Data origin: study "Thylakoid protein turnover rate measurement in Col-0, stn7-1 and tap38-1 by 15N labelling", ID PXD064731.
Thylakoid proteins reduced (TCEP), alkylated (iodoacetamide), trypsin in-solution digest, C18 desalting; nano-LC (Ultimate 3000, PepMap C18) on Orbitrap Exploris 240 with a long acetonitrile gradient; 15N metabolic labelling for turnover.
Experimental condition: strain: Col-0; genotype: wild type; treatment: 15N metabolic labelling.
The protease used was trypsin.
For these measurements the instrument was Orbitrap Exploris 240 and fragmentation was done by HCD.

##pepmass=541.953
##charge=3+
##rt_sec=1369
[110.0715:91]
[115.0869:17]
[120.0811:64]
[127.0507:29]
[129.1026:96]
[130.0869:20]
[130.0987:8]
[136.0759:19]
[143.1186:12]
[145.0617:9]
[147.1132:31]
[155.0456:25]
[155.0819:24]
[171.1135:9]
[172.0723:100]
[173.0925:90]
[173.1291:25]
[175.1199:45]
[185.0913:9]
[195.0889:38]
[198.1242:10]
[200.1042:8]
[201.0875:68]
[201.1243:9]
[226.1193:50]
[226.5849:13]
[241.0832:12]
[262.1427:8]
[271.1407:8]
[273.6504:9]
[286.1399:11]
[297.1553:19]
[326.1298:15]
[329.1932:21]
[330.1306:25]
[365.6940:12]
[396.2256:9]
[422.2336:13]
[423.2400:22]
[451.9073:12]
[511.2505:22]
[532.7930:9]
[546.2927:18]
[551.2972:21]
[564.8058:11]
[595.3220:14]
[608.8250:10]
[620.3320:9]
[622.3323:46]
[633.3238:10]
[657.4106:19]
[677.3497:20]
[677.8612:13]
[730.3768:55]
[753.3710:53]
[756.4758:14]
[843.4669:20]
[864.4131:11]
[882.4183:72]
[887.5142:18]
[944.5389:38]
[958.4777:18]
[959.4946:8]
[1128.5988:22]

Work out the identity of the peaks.
175.1199	y_1 +R
546.2927	y_4 +PHH
273.6504	y_4++
633.3238	y_5 +S
730.3768	y_6 +P
365.6940	y_6++
843.4669	y_7 +L
422.2336	y_7++
958.4777	y_8 +D
1128.5988	y_10 +AV
564.8058	y_10++
677.3497	y_12++ +PQ
451.9073	y_12+++
172.0723	b_2 +GN
271.1407	b_3 +V
155.0456	b_2-NH3
286.1399	AVD internal
297.1553	PQA internal
396.2256	VPQA internal
511.2505	PQAVD internal
110.0715	immonium H

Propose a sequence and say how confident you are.
1) GNVPQAVDLPSPHHR, 0.99
Likely co-fragmented peptide: AEEMAQTFR (2+), giving b_2 201.0875, b_3 330.1306, y_3 423.2400, y_4 551.2972, y_5 622.3323, y_6 753.3710, y_7 882.4183